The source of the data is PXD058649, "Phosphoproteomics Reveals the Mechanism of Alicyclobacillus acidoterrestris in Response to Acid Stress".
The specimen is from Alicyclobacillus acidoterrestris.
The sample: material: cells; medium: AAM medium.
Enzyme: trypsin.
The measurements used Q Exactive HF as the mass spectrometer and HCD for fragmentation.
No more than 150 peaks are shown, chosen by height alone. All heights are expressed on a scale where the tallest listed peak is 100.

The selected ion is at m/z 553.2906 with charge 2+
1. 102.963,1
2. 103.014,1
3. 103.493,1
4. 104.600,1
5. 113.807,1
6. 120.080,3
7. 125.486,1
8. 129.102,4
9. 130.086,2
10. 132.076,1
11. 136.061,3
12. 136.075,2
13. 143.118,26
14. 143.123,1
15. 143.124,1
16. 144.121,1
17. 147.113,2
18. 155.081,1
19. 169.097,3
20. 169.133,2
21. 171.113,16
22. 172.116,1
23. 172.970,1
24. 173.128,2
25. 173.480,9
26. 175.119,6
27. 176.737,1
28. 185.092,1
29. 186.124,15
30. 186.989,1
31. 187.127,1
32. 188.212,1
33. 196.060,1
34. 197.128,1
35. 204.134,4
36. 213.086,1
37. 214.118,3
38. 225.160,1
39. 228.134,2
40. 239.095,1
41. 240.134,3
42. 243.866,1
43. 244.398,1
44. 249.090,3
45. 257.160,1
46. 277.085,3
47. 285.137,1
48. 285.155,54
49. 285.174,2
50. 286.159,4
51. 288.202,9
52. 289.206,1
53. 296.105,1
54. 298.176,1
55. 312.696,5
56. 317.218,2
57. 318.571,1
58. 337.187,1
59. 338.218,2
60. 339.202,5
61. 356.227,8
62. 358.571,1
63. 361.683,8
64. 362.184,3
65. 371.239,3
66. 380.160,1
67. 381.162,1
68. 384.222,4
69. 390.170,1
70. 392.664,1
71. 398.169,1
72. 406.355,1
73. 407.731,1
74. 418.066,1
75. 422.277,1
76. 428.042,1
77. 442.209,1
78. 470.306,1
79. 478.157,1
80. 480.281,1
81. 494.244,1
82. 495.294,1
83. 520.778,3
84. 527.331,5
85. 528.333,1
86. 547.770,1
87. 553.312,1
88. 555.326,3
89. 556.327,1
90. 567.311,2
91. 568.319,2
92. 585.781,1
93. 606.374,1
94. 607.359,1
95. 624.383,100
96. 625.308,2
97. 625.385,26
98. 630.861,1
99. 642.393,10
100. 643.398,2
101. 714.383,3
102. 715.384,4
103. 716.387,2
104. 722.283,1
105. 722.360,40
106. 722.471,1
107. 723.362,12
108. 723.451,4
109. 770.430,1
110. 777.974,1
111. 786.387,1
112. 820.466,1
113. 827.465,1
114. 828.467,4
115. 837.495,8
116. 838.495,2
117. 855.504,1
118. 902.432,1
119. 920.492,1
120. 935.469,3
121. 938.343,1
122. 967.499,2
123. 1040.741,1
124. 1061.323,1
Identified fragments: 175.119 [y1], 288.202 [y2], 625.308 [y5], 722.360 [y6], 361.683 [y6++], 935.469 [y8], 171.113 [b2], 285.155 [b3], 384.222 [b4], 371.239 [y3-H3PO4], 470.306 [y4-H3PO4], 527.331 [y5-H3PO4], 624.383 [y6-H3PO4], 312.696 [y6-H3PO4++], 723.451 [y7-H3PO4], 837.495 [y8-H3PO4], 143.118 [a2], 257.160 [a3], 356.227 [a4], 155.081 [int(PG)], 169.133 [int(VP-CO)], 186.124 [int(NV-CO)], 197.128 [int(VP)], 214.118 [int(NV)], 228.134 [int(IN)], 144.121 [a2 isotope], 172.116 [b2 isotope], 187.127 [int(NV-CO) isotope], 286.159 [b3 isotope], 289.206 [y2 isotope], 362.184 [y6++ isotope], 528.333 [y5-H3PO4 isotope], 625.385 [y6-H3PO4 isotope], 723.362 [y6 isotope], 838.495 [y8-H3PO4 isotope]
Ranking:
#1 GINVPGVT(+79.97)LR, probability 99%
Mass error: -2.4 ppm
Share of listed intensity explained: 71%
Bonds covered: 6 of 9
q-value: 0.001
From protein: Pyruvate kinase (pyk, T0BTR7)
Protein positions: 156-165
Taxon: Alicyclobacillus acidoterrestris
Measured neutral mass: 1104.567 Da
Stretches of unproven order: G1-I2, G6-T8